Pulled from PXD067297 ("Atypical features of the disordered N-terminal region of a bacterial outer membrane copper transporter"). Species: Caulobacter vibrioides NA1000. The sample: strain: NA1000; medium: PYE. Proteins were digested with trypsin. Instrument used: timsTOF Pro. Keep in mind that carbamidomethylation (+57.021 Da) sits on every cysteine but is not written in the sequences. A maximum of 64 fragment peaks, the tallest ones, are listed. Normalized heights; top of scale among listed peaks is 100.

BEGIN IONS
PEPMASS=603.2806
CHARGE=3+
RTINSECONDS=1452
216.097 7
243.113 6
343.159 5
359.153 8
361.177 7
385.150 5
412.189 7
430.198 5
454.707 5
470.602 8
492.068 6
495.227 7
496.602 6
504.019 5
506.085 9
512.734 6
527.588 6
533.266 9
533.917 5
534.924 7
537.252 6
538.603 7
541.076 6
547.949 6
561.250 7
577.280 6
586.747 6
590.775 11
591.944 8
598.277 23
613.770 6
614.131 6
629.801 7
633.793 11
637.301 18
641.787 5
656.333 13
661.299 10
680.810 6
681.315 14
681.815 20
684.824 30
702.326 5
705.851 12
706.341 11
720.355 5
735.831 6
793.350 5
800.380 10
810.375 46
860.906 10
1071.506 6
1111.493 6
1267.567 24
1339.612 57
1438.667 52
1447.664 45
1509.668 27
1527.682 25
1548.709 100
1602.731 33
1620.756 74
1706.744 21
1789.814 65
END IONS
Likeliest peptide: STATSSTTSQHHIMGVY
Estimated probability: 0.99
Other candidates: -
Theoretical neutral mass: 1806.8207 Da | Share of listed intensity explained: 42% | Cleavages seen: 11 of 16 | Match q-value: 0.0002 | Observed mass: 1806.820 Da
Matched peaks: y9 (1071.506); y11^2 (637.301); y12^2 (680.810); y13 (1447.664); y14 (1548.709); y15^2 (810.375); y16^2 (860.906); b4 (361.177); b12^2 (613.770); b13 (1339.612); b14^2 (735.831); b15 (1527.682); y15-NH3 (1602.731); b4-H2O (343.159); b5-H2O (430.198); b13-H2O^2 (661.299); b15-H2O (1509.668); int(SQ) (216.097)